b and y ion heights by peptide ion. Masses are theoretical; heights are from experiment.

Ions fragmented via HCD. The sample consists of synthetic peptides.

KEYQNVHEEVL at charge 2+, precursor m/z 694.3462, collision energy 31
m=132.10 h=33 = y1; m=231.17 h=77 = y2; m=258.14 h=64 = b2; m=450.22 h=307 = b7(2+); m=514.74 h=318 = b8(2+);
m=579.26 h=999 = b9(2+); m=626.31 h=107 = y5; m=628.80 h=219 = b10(2+); m=762.38 h=155 = b6; m=899.44 h=119 = b7;
m=1028.48 h=55 = b8; m=1130.55 h=61 = y9

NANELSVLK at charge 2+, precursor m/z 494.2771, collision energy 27
m=147.11 h=422 = y1; m=186.09 h=548 = b2; m=260.20 h=238 = y2; m=300.13 h=60 = b3; m=359.27 h=76 = y3;
m=429.17 h=62 = b4; m=437.26 h=56 = y8(2+); m=446.30 h=290 = y4; m=559.38 h=238 = y5; m=688.42 h=317 = y6;
m=802.47 h=999 = y7; m=873.50 h=174 = y8

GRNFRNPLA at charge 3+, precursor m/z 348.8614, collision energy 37
m=214.13 h=22 = b2; m=316.17 h=194 = b5(2+); m=328.17 h=25 = b3; m=359.21 h=103 = y6(2+); m=373.20 h=999 = b6(2+);
m=421.72 h=44 = b7(2+); m=475.24 h=36 = b4; m=631.34 h=7 = b5

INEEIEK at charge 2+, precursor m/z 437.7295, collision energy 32
m=147.11 h=184 = y1; m=228.13 h=128 = b2; m=276.16 h=274 = y2; m=357.18 h=25 = b3; m=381.19 h=4 = y6(2+);
m=389.24 h=254 = y3; m=486.22 h=125 = b4; m=518.28 h=170 = y4; m=647.32 h=364 = y5; m=761.37 h=999 = y6

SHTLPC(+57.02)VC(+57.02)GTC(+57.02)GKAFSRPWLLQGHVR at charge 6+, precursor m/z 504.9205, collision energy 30
m=175.12 h=261 = y1; m=206.13 h=76 = y3(2+); m=225.10 h=389 = b2; m=268.64 h=108 = b5(2+); m=274.19 h=89 = y2;
m=326.15 h=324 = b3; m=411.25 h=114 = y3; m=439.23 h=999 = b4; m=468.27 h=733 = y4; m=536.28 h=131 = b5;
m=553.32 h=144 = y9(2+); m=588.59 h=453 = b16(3+); m=596.33 h=559 = y5; m=638.01 h=282 = y16(3+); m=671.69 h=133 = y17(3+);
m=674.88 h=119 = y11(2+); m=690.70 h=499 = y18(3+); m=696.31 h=504 = b6; m=709.41 h=320 = y6; m=744.04 h=438 = y19(3+);
m=748.42 h=245 = y12(2+); m=783.94 h=585 = y13(2+); m=795.38 h=127 = b7; m=876.49 h=240 = y15(2+)

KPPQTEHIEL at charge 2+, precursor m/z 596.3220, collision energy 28
m=226.15 h=381 = b2; m=409.71 h=925 = b7(2+); m=466.25 h=525 = b8(2+); m=530.77 h=999 = b9(2+); m=532.27 h=859 = y9(2+);
m=818.42 h=685 = b7; m=931.50 h=332 = b8; m=966.49 h=565 = y8

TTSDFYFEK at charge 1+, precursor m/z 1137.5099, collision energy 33
m=147.11 h=263 = y1; m=203.10 h=244 = b2; m=276.16 h=370 = y2; m=405.16 h=566 = b4; m=423.22 h=999 = y3;
m=552.23 h=442 = b5; m=586.29 h=876 = y4; m=715.29 h=217 = b6; m=733.36 h=590 = y5; m=848.38 h=168 = y6;
m=862.36 h=73 = b7; m=935.41 h=203 = y7; m=1036.46 h=62 = y8

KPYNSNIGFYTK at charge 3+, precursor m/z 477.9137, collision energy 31
m=147.11 h=169 = y1; m=226.15 h=95 = b2; m=248.16 h=380 = y2; m=252.13 h=20 = b4(2+); m=279.65 h=36 = y4(2+);
m=295.65 h=13 = b5(2+); m=308.16 h=14 = y5(2+); m=352.67 h=28 = b6(2+); m=364.70 h=16 = y6(2+); m=389.22 h=101 = b3;
m=409.21 h=6 = b7(2+); m=411.22 h=375 = y3; m=503.26 h=112 = b4; m=558.29 h=243 = y4; m=590.29 h=195 = b5;
m=615.31 h=999 = y5; m=643.31 h=13 = b11(2+); m=704.34 h=634 = b6; m=728.40 h=122 = y6; m=817.42 h=23 = b7;
m=842.44 h=25 = y7; m=874.44 h=15 = b8; m=1021.51 h=6 = b9

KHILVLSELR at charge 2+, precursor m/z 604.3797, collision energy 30
m=175.12 h=206 = y1; m=266.16 h=228 = b2; m=288.20 h=259 = y2; m=379.25 h=194 = b3; m=504.28 h=77 = y4;
m=540.33 h=999 = y9(2+); m=591.40 h=68 = b5; m=617.36 h=175 = y5; m=716.43 h=263 = y6; m=829.51 h=723 = y7;
m=920.56 h=24 = b8; m=942.60 h=802 = y8; m=1079.66 h=119 = y9

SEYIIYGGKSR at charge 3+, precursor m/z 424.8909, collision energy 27
m=175.12 h=51 = y1; m=217.08 h=558 = b2; m=224.14 h=11 = y4(2+); m=252.65 h=40 = y5(2+); m=262.15 h=16 = y2;
m=334.18 h=270 = y6(2+); m=380.15 h=111 = b3; m=390.25 h=111 = y3; m=390.72 h=720 = y7(2+); m=447.26 h=526 = y8(2+);
m=447.27 h=526 = y4; m=493.23 h=107 = b4; m=504.29 h=426 = y5; m=528.80 h=999 = y9(2+); m=593.32 h=65 = y10(2+);
m=606.31 h=10 = b5; m=667.35 h=565 = y6; m=780.44 h=451 = y7; m=893.52 h=23 = y8

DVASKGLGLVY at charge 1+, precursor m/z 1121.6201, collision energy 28
m=215.10 h=113 = b2; m=286.14 h=185 = b3; m=373.17 h=304 = b4; m=501.27 h=165 = b5; m=558.29 h=320 = b6;
m=621.36 h=70 = y6; m=671.37 h=680 = b7; m=728.39 h=242 = b8; m=749.46 h=287 = y7; m=836.49 h=276 = y8;
m=841.48 h=610 = b9; m=907.52 h=161 = y9; m=940.55 h=999 = b10; m=1006.59 h=82 = y10

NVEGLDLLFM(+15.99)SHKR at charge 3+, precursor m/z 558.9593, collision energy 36
m=175.12 h=652 = y1; m=214.12 h=619 = b2; m=303.21 h=241 = y2; m=337.67 h=34 = y5(2+); m=343.16 h=105 = b3;
m=411.21 h=231 = y6(2+); m=440.27 h=179 = y3; m=467.75 h=302 = y7(2+); m=524.29 h=252 = y8(2+); m=527.30 h=510 = y4;
m=581.81 h=218 = y9(2+); m=638.35 h=63 = y10(2+); m=666.86 h=208 = y11(2+); m=674.34 h=465 = y5; m=731.38 h=193 = y12(2+);
m=821.41 h=999 = y6; m=934.49 h=669 = y7; m=1047.58 h=179 = y8; m=1162.60 h=147 = y9

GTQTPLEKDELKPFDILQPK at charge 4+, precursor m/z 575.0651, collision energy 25
m=147.11 h=8 = y1; m=159.08 h=390 = b2; m=243.16 h=5 = y4(2+); m=244.17 h=120 = y2; m=287.14 h=42 = b3;
m=299.70 h=9 = y5(2+); m=372.22 h=16 = y3; m=388.18 h=91 = b4; m=443.26 h=7 = y11(3+); m=479.27 h=224 = y8(2+);
m=481.60 h=5 = y12(3+); m=485.31 h=61 = y4; m=524.30 h=42 = y13(3+); m=528.95 h=3 = b14(3+); m=543.32 h=31 = y9(2+);
m=567.31 h=32 = y14(3+); m=598.32 h=5 = b6; m=598.39 h=56 = y5; m=599.86 h=61 = y10(2+); m=605.01 h=39 = y15(3+);
m=637.36 h=851 = y16(3+); m=642.68 h=5 = b17(3+); m=664.38 h=30 = y11(2+); m=671.04 h=999 = y17(3+); m=685.36 h=4 = b18(3+);
m=713.42 h=35 = y6; m=713.73 h=759 = y18(3+); m=721.90 h=83 = y12(2+); m=785.95 h=30 = y13(2+); m=850.47 h=27 = y14(2+);
m=860.49 h=12 = y7; m=907.01 h=17 = y15(2+); m=955.54 h=172 = y16(2+); m=957.54 h=138 = y8; m=963.51 h=3 = b17(2+);
m=1006.06 h=3 = y17(2+); m=1085.64 h=6 = y9

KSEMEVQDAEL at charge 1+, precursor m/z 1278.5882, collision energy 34
m=216.13 h=96 = b2; m=345.18 h=187 = b3; m=476.22 h=263 = b4; m=575.27 h=112 = y5; m=605.26 h=771 = b5;
m=704.33 h=999 = b6; m=832.39 h=448 = b7; m=947.41 h=666 = b8; m=1018.45 h=336 = b9; m=1147.49 h=359 = b10